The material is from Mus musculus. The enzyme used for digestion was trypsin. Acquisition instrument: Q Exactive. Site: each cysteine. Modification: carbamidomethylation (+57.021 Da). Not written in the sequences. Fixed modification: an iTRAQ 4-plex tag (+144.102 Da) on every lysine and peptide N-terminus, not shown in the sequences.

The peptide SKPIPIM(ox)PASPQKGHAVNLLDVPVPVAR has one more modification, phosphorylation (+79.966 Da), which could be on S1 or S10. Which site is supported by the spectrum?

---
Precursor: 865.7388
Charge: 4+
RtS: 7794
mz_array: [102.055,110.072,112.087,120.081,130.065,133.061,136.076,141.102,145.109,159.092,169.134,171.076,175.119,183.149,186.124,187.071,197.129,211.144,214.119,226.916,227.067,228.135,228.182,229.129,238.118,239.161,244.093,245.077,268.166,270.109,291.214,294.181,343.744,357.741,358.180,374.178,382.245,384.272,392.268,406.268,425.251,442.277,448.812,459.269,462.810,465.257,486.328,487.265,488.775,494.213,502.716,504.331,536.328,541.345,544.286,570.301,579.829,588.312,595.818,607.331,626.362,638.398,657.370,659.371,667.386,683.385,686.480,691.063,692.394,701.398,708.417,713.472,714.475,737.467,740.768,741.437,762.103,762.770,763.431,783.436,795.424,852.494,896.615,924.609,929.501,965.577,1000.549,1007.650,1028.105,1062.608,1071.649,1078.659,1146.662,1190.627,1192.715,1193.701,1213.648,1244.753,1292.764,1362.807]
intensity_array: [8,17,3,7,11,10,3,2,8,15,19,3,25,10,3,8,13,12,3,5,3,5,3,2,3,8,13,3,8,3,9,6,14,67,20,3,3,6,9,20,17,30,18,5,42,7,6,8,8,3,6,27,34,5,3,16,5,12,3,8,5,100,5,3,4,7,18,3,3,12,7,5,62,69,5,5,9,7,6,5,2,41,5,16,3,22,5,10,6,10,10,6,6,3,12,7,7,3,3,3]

Agreement with b4++ at 357.741, b6++ at 462.810 and b4+ at 714.475 is found for S10 but not for S1. S10 is the site: SKPIPIM(ox)PAS(ph)PQKGHAVNLLDVPVPVAR.

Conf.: almost certain
Peak identities:
638.398	y6+
737.467	y7+
357.741	b4++
714.475	b4+
462.810	b6++
852.494	y8+
536.328	b7++
442.277	y4+
175.119	y1+
965.577	y9+
406.268	b5++
358.180	int. PIM(ox)
169.134	int. VP-CO
686.480	a4+
425.251	y4-NH3+
110.072	imm H
924.609	b6+
197.129	int. VP
211.144	int. PI
1192.715	y11+
183.149	int. PI-CO
1071.649	b7+
1007.650	b7-CH4SO+
268.166	int. PVA
145.109	tag ion
294.181	int. PVP
763.431	int. PQKGHA
1078.659	y10+
486.328	b2-H2O+
741.437	y14-H2O++
228.135	int. NL
896.615	a6+
541.345	y5+
1362.807	y13+
112.087	imm R-NH3
186.124	int. VN-CO
692.394	int. PQKGH
214.119	int. VN
229.129	y2-NH3+